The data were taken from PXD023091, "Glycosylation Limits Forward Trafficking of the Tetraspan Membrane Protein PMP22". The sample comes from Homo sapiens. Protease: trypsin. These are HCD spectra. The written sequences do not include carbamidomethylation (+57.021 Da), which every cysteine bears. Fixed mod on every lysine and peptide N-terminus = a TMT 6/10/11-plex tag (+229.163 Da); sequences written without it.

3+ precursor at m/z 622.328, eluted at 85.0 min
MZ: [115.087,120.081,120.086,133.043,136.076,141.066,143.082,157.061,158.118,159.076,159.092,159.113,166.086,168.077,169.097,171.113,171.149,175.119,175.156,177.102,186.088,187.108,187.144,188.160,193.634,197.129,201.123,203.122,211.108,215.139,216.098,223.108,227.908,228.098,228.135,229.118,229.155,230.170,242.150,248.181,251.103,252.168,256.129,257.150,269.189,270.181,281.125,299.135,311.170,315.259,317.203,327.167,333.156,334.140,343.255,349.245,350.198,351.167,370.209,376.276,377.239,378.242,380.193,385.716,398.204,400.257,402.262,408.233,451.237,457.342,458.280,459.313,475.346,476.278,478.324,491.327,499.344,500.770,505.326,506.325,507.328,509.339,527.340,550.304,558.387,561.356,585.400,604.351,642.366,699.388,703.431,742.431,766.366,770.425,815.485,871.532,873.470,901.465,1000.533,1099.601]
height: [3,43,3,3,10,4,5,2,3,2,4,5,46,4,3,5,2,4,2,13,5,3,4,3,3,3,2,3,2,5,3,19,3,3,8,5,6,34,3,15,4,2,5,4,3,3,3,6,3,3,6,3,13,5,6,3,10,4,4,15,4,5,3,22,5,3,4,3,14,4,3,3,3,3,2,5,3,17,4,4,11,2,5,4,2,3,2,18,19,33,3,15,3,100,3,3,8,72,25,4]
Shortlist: {"SPLDGAMVVAASSVQGF": "99%"}
Molecular formula: C79[13C]4H134N19[15N]O26S
Calculated monoisotopic mass: 1863.9603 Da
Backbone bonds with an ion: 11 of 16
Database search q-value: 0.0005
Precursor neutral mass: 1863.962 Da
Termini: one end was not made by the enzyme
Peak identities: y1+ 166.086 | y2+ 223.108 | y3+ 351.167 | y8+ 766.366 | b1+ 317.203 | b3+ 527.340 | b4+ 642.366 | b5+ 699.388 | b6+ 770.425 | b7+ 901.465 | b8+ 1000.533 | b9+ 1099.601 | y3-H2O+ 333.156 | y3-NH3+ 334.140 | a3+ 499.344 | a6+ 742.431 | a7+ 873.470 | int(AA-CO) 115.087 | int(AS-H2O) 141.066 | int(AA) 143.082 | int(AS) 159.076 | int(SV-CO) 159.113 | int(SV-H2O) 169.097 | int(VA) 171.113 | int(QG) 186.088 | int(SV) 187.108 | int(LD-CO) 201.123 | int(VQ) 228.135 | int(LD) 229.118 | int(VAA) 242.150 | int(VVA) 270.181 | F immonium 120.081 | cleaved tag 230.170